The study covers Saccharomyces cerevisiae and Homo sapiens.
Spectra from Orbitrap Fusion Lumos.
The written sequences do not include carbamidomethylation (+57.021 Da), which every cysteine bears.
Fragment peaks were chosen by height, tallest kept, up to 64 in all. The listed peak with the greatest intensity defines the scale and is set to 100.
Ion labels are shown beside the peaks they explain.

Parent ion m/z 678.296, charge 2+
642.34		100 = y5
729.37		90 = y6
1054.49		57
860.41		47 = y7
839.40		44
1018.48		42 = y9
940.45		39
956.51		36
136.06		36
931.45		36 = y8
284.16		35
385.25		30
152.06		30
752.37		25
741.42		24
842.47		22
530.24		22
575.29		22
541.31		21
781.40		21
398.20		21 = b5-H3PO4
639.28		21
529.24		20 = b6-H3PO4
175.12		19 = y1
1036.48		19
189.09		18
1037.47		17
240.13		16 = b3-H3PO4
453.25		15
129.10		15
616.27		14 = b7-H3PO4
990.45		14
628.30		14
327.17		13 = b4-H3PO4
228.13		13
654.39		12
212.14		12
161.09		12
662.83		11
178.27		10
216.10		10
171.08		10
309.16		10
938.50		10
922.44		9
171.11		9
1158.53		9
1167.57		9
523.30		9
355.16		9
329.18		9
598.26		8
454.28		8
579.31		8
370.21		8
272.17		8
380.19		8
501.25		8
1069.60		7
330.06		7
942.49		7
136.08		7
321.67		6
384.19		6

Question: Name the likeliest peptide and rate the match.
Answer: AS[+79.9663]VSAMSPPLCR
Estimated probability: 98%